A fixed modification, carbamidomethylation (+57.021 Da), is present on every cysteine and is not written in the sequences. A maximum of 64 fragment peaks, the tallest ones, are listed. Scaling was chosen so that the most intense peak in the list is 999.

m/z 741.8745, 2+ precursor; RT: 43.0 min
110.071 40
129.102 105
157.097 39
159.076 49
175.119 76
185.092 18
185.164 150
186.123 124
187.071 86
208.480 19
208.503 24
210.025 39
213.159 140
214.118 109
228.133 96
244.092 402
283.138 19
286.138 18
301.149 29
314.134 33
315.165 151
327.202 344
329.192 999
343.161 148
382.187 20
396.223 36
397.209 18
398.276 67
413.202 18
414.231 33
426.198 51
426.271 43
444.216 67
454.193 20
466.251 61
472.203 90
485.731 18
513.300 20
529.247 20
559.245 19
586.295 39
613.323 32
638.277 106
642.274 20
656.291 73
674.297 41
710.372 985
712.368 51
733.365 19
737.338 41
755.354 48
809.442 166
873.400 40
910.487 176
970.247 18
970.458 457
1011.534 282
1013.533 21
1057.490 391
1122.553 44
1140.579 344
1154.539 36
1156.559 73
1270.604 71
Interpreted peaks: {"H immonium": 110.07, "int(GV-CO)": 129.10, "int(GV)": 157.10, "a(2)+": 159.08, "y(1)+": 175.12, "b(2)+": 187.07, "int(AGV)": 228.13, "b(3)+": 244.09, "int(GVE)": 286.14, "a(4)+": 315.17, "y(3)+": 329.19, "b(4)+": 343.16, "int(PFH)": 382.19, "b(5)-H2O+": 454.19, "y(4)+": 466.25, "b(5)+": 472.20, "y(5)+": 613.32, "b(7)-H2O+": 656.29, "b(7)+": 674.30, "y(6)+": 710.37, "b(8)-H2O+": 755.35, "y(7)+": 809.44, "y(8)+": 910.49, "y(9)+": 1011.53, "y(10)+": 1140.58, "b(11)+": 1154.54}
Potential peptides:
- DAGVETTVPFHPGR - 0.99
Mass error: +5.5 ppm
Explained intensity: 62%
Backbone bonds with an ion: 11 of 13
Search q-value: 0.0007
Observed mass: 1481.734 Da
Order not fixed by the main ion series: D1-A2, P12-G13

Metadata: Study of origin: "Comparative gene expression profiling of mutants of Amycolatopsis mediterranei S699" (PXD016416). The sample comes from Amycolatopsis mediterranei S699. Sample details: material: cells. Proteolysis was carried out with trypsin. What were the spectra measured on? Q Exactive.